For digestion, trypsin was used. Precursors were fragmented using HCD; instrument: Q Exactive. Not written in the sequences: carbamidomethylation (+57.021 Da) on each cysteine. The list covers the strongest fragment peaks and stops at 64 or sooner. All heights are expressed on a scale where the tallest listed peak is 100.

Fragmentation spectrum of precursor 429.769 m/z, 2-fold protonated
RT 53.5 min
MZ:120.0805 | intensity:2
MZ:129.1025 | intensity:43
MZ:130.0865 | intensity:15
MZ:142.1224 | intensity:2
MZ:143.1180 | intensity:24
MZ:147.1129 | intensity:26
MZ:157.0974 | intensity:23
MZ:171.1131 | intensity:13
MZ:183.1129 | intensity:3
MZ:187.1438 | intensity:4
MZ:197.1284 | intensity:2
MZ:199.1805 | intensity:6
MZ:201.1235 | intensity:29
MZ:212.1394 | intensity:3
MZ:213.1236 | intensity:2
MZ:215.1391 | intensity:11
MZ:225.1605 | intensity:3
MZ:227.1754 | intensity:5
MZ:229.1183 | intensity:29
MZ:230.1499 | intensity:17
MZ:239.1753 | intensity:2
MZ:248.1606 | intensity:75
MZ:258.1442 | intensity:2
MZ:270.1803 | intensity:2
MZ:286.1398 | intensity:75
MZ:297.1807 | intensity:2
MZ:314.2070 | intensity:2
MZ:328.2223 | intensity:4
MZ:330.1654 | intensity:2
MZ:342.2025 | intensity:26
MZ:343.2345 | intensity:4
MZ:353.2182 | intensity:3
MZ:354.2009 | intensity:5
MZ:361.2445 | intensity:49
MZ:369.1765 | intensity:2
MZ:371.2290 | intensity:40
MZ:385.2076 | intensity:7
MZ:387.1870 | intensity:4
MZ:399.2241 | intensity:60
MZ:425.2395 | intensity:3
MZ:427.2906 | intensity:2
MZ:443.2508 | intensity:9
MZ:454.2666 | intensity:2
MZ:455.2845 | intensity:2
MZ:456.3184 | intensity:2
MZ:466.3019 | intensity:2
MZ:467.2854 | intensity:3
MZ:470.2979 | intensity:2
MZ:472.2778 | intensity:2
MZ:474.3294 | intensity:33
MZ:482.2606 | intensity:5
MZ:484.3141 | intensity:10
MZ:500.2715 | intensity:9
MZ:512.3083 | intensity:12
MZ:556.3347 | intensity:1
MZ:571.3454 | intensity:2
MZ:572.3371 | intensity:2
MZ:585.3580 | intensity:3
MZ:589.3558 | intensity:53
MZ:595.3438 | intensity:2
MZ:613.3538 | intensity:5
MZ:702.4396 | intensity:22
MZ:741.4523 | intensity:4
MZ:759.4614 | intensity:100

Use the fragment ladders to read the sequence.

Precursor m/z = 429.769, charge = 2+, neutral mass = 857.523 Da.

y-ion ladder, read starting at the C-terminus, from H2O plus a proton (19.018):
y1 147.1129: +128.0951 = K
y2 248.1606: +101.0477 = T
y3 361.2445: +113.0839 = L/I
y4 474.3294: +113.0849 = L/I
y5 589.3558: +115.0264 = D
y6 702.4396: +113.0838 = L/I
y7 759.4614: +57.0218 = G
Last y ion to MH+: 99.07 = V

The b ladder begins at 1.007 (a proton) and is read from the N-terminus:
b(n) 157.0974: +156.0901 = a gap (could be R, or G + V, in either order)
b(n) 270.1803: +113.0829 = L/I
b(n) 385.2076: +115.0273 = D

VGIDIITK is the matched peptide, and its calculated mass is 857.522 Da. Note that the steps do not separate L from I.

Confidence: secure
Fragment ions: a2 = 129.1025, y1-NH3 = 130.0865, internal GI-CO = 143.1180, y1 = 147.1129, b2 = 157.0974, internal GI = 171.1131, internal IT-CO = 187.1438, internal IT-H2O = 197.1284, internal II-CO = 199.1805, internal ID-CO = 201.1235, internal IT = 215.1391, internal II = 227.1754, internal ID = 229.1183, y2-H2O = 230.1499, y2 = 248.1606, b3 = 270.1803, internal GID = 286.1398, internal IIT = 328.2223, internal IDI = 342.2025, y3-H2O = 343.2345, y3 = 361.2445, y7-H2O++ = 371.2290, b4 = 385.2076, internal GIDI = 399.2241, internal DIIT = 443.2508, internal IDII = 455.2845, y4-H2O = 456.3184, y4 = 474.3294, y5-H2O = 571.3454, y5 = 589.3558, y6 = 702.4396, y7-H2O = 741.4523, y7 = 759.4614